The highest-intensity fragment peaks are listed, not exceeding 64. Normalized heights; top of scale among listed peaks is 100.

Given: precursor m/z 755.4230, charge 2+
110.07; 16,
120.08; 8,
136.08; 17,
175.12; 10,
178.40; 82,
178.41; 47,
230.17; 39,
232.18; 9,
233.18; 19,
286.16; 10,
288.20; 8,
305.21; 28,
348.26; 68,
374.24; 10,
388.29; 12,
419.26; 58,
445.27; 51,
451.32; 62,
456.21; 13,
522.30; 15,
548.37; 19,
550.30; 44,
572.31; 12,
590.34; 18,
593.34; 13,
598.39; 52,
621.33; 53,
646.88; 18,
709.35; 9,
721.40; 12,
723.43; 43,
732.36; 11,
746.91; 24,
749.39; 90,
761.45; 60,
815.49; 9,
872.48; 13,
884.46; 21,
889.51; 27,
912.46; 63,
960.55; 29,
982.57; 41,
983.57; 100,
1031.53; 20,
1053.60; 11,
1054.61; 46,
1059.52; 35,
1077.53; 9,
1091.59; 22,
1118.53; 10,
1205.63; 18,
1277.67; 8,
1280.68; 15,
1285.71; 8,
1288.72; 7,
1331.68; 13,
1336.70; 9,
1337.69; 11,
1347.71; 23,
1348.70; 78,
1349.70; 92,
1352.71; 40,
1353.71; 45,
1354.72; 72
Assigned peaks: 451.32: y1; 598.39: y2; 761.45: y3; 889.51: y4; 960.55: y5; 1091.59: y6; 419.26: b1; 550.30: b2; 621.33: b3; 749.39: b4; 912.46: b5; 1059.52: b6; 872.48: y4-17; 732.36: b4-17; 522.30: a2; 593.34: a3; 721.40: a4; 884.46: a5; 1031.53: a6; 746.91: prec-17^2+; 120.08: immonium F; 136.08: immonium Y; 305.21: cleaved tag
Potential peptides:
- (tmtpro)-NMAQYFK(tmtpro) - confident, 99%
Modifications: a TMTpro tag on the N-terminus and a TMTpro tag on K7; Formula: C57[13C]14H110N12[15N]4O17S; Monoisotopic mass: 1508.8307 Da; Precursor mass error: +0.5 ppm; Share of listed intensity explained: 40%; Protein: 1-phosphatidylinositol 4,5-bisphosphate phosphodiesterase gamma-1 (PLCG1, P19174); Position in protein: 424-430; Protein's organism: Homo sapiens; Measured neutral mass: 1508.831 Da; Stretches of unproven order: none

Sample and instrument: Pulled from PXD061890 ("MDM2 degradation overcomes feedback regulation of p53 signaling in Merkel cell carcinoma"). The origin of the sample is Homo sapiens. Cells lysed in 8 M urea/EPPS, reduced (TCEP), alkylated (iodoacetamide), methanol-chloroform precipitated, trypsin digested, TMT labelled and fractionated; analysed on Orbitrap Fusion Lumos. Digested with trypsin. Instrument: Orbitrap Fusion Lumos (fragmentation by HCD).